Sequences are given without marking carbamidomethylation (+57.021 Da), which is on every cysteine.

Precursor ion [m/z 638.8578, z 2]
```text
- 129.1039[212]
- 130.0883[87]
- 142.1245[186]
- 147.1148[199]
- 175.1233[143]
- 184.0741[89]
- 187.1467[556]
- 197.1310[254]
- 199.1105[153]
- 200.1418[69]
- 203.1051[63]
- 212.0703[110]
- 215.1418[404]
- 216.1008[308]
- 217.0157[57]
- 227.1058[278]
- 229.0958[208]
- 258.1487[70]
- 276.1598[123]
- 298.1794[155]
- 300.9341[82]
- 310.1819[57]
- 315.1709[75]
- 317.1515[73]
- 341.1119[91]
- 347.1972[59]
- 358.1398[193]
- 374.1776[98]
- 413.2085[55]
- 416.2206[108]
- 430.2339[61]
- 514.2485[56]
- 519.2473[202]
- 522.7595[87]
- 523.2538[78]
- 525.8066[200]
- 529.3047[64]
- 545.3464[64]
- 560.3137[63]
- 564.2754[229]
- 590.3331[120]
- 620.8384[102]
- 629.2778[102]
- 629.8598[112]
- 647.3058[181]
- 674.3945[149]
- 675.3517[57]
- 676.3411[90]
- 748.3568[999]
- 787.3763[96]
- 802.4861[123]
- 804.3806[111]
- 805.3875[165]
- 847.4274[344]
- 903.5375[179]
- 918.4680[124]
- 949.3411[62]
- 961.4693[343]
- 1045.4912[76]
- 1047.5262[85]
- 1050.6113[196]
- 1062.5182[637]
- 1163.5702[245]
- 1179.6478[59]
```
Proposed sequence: PEFTKEEIKR [0.99]
Mods: none
Elemental formula: C57H93N15O18
Calculated mass: 1275.6823 Da
Precursor mass error: +14.7 ppm
Explained intensity: 18%
Bonds covered: 7 of 9
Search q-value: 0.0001
Source protein: Glutamine synthetase (glnA, A0AAW9JX88)
Protein positions: 2-11
Protein's organism: Carnobacterium maltaromaticum
Observed mass: 1275.701 Da
What each peak is:
```text
- 129.1039[212] = none
- 130.0883[87] = none
- 142.1245[186] = none
- 147.1148[199] = none
- 175.1233[143] = y1
- 184.0741[89] = none
- 187.1467[556] = none
- 197.1310[254] = none
- 199.1105[153] = a2
- 200.1418[69] = none
- 203.1051[63] = none
- 212.0703[110] = none
- 215.1418[404] = none
- 216.1008[308] = none
- 217.0157[57] = none
- 227.1058[278] = b2
- 229.0958[208] = none
- 258.1487[70] = none
- 276.1598[123] = none
- 298.1794[155] = none
- 300.9341[82] = none
- 310.1819[57] = none
- 315.1709[75] = none
- 317.1515[73] = none
- 341.1119[91] = none
- 347.1972[59] = none
- 358.1398[193] = none
- 374.1776[98] = b3
- 413.2085[55] = none
- 416.2206[108] = none
- 430.2339[61] = none
- 514.2485[56] = none
- 519.2473[202] = none
- 522.7595[87] = none
- 523.2538[78] = none
- 525.8066[200] = y8++
- 529.3047[64] = none
- 545.3464[64] = y4
- 560.3137[63] = none
- 564.2754[229] = none
- 590.3331[120] = y9++
- 620.8384[102] = none
- 629.2778[102] = none
- 629.8598[112] = precursor-H2O++
- 647.3058[181] = none
- 674.3945[149] = y5
- 675.3517[57] = none
- 676.3411[90] = none
- 748.3568[999] = none
- 787.3763[96] = none
- 802.4861[123] = y6
- 804.3806[111] = none
- 805.3875[165] = none
- 847.4274[344] = none
- 903.5375[179] = y7
- 918.4680[124] = none
- 949.3411[62] = none
- 961.4693[343] = none
- 1045.4912[76] = none
- 1047.5262[85] = none
- 1050.6113[196] = y8
- 1062.5182[637] = none
- 1163.5702[245] = none
- 1179.6478[59] = y9
```
Looks chimeric with: ITTNVTQNEEK, charge 2, m/z 638.83; its peaks: 147.1148 = y1, 215.1418 = b2, 276.1598 = y2, 430.2339 = b4, 519.2473 = y4, 529.3047 = b5, 647.3058 = y5, 748.3568 = y6, 847.4274 = y7, 961.4693 = y8, 1062.5182 = y9, 1163.5702 = y10

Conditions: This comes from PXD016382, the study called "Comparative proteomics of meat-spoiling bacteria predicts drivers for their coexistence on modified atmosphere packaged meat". Experimental condition: material: bacterial cells; medium: meat simulation medium; time: exponential growth phase. Protein cleavage by trypsin. The fragmentation method was HCD, and the measurements were made on Q Exactive HF-X.